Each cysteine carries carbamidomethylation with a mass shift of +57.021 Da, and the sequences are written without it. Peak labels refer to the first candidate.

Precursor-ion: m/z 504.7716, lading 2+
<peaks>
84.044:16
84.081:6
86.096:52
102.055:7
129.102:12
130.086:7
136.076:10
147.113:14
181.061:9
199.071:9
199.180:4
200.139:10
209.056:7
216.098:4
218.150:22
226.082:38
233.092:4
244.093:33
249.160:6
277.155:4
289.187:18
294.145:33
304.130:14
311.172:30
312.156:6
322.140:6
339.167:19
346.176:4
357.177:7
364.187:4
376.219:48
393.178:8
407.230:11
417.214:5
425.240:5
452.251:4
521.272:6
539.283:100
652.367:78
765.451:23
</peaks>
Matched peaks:
- 147.113: y1 +K
- 218.150: y2 +A
- 289.187: y3 +A
- 376.219: y4 +S
- 539.283: y5 +Y
- 652.367: y6 +L
- 765.451: y7 +I
- 244.093: b2 +EN
- 357.177: b3 +I
- 129.102: y1-H2O
- 130.086: y1-NH3
- 200.139: y2-H2O
- 521.272: y5-H2O
- 226.082: b2-H2O
- 339.167: b3-H2O
- 452.251: b4-H2O
- 102.055: a1
- 216.098: a2
- 249.160: int. LY-CO
- 277.155: int. LY
- 304.130: int. YSA-H2O
- 322.140: int. YSA
- 346.176: int. LYS-H2O
- 364.187: int. LYS
- 393.178: int. YSAA
- 84.044: immonium E-H2O
- 84.081: immonium K-NH3
- 86.096: immonium L/I
- 136.076: immonium Y
ID: ENILYSAAK
Chance of being right: 99%
Close rivals: none found
Calculated mass: 1007.5288 Da | Precursor error: -0.1 ppm | Matched intensity: 83% | Cleavages seen: 7 of 8 | Protein's organism: Pisum sativum | Order taken from the database: E1-N2

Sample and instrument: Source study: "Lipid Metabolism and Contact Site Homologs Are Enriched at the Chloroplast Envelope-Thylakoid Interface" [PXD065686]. The sample comes from Lathyrus oleraceus. Experimental condition: material: chloroplast membrane fraction; extract: sucrose gradient membrane fraction, in-gel tryptic digest. Digest: trypsin. Instrument used: Orbitrap Eclipse.